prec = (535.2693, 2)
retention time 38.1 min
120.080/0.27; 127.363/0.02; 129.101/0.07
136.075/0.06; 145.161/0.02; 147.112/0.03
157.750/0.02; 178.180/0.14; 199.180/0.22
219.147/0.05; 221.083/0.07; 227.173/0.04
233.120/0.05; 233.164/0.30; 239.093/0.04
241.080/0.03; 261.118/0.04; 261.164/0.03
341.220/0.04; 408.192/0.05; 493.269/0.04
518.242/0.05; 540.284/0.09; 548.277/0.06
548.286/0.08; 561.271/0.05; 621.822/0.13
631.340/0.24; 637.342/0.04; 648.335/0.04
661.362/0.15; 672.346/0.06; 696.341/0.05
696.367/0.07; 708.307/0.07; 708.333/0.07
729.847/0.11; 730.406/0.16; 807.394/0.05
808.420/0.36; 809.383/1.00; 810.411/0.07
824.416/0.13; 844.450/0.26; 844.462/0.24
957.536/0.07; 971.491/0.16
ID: FLTFNNGEK
P(correct): 0.95
Chemical formula: C49H72N12O15 | Intensity explained: 33% | Bond coverage: 4 of 8 | From protein: LD24679p (Ar5, Q9VHX4) | Protein's organism: Drosophila melanogaster | Measured neutral mass: 1068.524 Da | Order not fixed by the main ion series: F1-L2, N5-E8
Ions assigned: 120.080 immonium F, 129.101 y1-H2O, 147.112 y1, 233.164 a2, 261.164 b2, 561.271 y5, 708.333 y6, 809.383 y7

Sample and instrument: The analysed material came from Drosophila melanogaster. Experimental condition: strain: S2 cells; material: nuclear extract; extract: immunoprecipitation eluate. Digestion was done with trypsin. Recorded on Orbitrap Fusion Lumos.